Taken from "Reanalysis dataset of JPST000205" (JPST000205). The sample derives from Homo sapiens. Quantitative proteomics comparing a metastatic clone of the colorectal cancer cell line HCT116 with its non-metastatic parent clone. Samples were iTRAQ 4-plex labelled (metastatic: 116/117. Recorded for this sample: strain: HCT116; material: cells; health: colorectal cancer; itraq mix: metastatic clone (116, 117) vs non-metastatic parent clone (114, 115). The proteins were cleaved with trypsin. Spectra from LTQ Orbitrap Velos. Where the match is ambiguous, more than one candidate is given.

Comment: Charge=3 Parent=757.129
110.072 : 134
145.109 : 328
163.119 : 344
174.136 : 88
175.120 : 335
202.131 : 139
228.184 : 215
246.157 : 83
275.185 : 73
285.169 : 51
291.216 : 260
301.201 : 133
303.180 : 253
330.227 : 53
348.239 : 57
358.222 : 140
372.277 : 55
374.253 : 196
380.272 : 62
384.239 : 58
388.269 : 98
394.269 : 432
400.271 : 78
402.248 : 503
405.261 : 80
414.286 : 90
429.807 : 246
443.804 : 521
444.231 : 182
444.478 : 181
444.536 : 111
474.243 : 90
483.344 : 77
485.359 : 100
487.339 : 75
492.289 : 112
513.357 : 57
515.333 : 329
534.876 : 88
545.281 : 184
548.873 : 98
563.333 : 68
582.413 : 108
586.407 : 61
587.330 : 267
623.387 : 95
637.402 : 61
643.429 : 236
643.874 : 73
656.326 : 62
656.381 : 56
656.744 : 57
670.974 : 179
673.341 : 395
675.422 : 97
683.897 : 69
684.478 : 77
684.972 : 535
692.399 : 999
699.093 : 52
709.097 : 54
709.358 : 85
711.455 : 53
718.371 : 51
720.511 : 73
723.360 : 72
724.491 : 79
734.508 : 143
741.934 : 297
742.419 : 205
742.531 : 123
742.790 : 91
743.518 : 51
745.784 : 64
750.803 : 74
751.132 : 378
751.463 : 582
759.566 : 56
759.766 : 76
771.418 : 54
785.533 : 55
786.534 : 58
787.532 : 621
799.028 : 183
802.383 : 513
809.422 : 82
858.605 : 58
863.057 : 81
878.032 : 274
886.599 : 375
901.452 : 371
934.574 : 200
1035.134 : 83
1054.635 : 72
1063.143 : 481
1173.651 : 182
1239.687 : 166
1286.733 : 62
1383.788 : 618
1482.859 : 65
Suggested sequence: [iTRAQ4plex]-GTVIK[iTRAQ4plex]VPLK[iTRAQ4plex]VEQANNAR
Est. probability: 99%
Modified residues: an iTRAQ 4-plex tag on the N-terminus, an iTRAQ 4-plex tag on K5 and an iTRAQ 4-plex tag on K9; Matched intensity: 66%; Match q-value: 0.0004; Species: Homo sapiens; Precursor neutral mass: 2268.365 Da; Order not shown by the fragments: none
Labelled peaks: 145.109 [tag ion], 174.136 [a1], 175.120 [y1], 202.131 [b1], 246.157 [y2], 275.185 [a2], 285.169 [b2-H2O], 303.180 [b2], 372.277 [K[iTRAQ4plex]V internal], 374.253 [a3], 384.239 [b3-H2O], 394.269 [b5^2+], 402.248 [b3], 443.804 [b6^2+], 474.243 [y4], 483.344 [PLK[iTRAQ4plex] internal], 485.359 [VIK[iTRAQ4plex] internal], 487.339 [a4], 515.333 [b4], 545.281 [y5], 548.873 [b8^2+], 582.413 [IK[iTRAQ4plex]VP internal], 586.407 [TVIK[iTRAQ4plex] internal], 587.330 [y9^2+], 623.387 [y14^3+], 643.874 [y10^2+], 673.341 [y6], 684.972 [b9^2+], 692.399 [y11^2+], 711.455 [PLK[iTRAQ4plex]VE internal], 734.508 [b10^2+], 741.934 [y12^2+], 751.132 [prec-H2O^3+], 751.463 [prec-NH3^3+], 787.532 [b5], 799.028 [b11^2+], 802.383 [y7], 858.605 [a6], 863.057 [b12^2+], 878.032 [y13^2+], 886.599 [b6], 901.452 [y8], 934.574 [y14^2+], 1173.651 [y9], 1286.733 [y10], 1383.788 [y11], 1482.859 [y12]